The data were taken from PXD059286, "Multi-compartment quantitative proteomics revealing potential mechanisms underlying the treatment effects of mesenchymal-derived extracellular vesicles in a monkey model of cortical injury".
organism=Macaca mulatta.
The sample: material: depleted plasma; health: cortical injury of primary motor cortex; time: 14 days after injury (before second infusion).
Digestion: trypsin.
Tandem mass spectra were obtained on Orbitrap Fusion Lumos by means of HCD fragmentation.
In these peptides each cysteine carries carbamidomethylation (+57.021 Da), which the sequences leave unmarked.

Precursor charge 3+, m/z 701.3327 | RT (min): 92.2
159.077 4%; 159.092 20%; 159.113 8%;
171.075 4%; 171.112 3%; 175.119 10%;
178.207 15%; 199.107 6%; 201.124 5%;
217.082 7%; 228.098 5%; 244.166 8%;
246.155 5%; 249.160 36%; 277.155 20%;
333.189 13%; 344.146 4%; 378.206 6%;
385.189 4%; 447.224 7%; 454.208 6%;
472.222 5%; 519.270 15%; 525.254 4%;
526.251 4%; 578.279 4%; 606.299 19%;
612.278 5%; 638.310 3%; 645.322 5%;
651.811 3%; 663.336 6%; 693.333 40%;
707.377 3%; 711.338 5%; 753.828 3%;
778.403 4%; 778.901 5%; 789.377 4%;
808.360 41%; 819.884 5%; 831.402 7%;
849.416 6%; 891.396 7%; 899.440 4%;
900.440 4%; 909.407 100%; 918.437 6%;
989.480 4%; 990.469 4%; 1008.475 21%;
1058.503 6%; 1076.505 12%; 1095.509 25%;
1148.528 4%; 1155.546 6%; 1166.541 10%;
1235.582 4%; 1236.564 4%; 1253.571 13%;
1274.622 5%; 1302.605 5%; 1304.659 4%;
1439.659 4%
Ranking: {"IYTSPTWSASVTDSSWSAR": "confident"}
Error: +0.5 ppm | Explained intensity: 78% | Cleavages seen: 15 of 18 | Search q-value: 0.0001 | Precursor neutral mass: 2100.976 Da | Order not fixed by the main ion series: I1-Y2, S4-T6
Fragment ions:
159.077 4% [internal-SA]; 159.092 20% [imm W]; 159.113 8% [none];
171.075 4% [none]; 171.112 3% [internal-PT-CO]; 175.119 10% [y(1)];
178.207 15% [none]; 199.107 6% [internal-PT]; 201.124 5% [internal-VT];
217.082 7% [internal-TD]; 228.098 5% [none]; 244.166 8% [none];
246.155 5% [y(2)]; 249.160 36% [a(2)]; 277.155 20% [b(2)];
333.189 13% [y(3)]; 344.146 4% [none]; 378.206 6% [b(3)];
385.189 4% [internal-PTW]; 447.224 7% [b(4)-H2O]; 454.208 6% [none];
472.222 5% [internal-SPTW]; 519.270 15% [y(4)]; 525.254 4% [none];
526.251 4% [none]; 578.279 4% [none]; 606.299 19% [y(5)];
612.278 5% [none]; 638.310 3% [none]; 645.322 5% [b(6)-H2O];
651.811 3% [none]; 663.336 6% [b(6)]; 693.333 40% [y(6)];
707.377 3% [none]; 711.338 5% [none]; 753.828 3% [none];
778.403 4% [none]; 778.901 5% [none]; 789.377 4% [none];
808.360 41% [y(7)]; 819.884 5% [none]; 831.402 7% [b(7)-H2O];
849.416 6% [b(7)]; 891.396 7% [y(8)-H2O]; 899.440 4% [none];
900.440 4% [none]; 909.407 100% [y(8)]; 918.437 6% [b(8)-H2O];
989.480 4% [b(9)-H2O]; 990.469 4% [y(9)-H2O]; 1008.475 21% [y(9)];
1058.503 6% [none]; 1076.505 12% [b(10)-H2O]; 1095.509 25% [y(10)];
1148.528 4% [y(11)-H2O]; 1155.546 6% [none]; 1166.541 10% [y(11)];
1235.582 4% [none]; 1236.564 4% [none]; 1253.571 13% [y(12)];
1274.622 5% [none]; 1302.605 5% [none]; 1304.659 4% [none];
1439.659 4% [y(13)]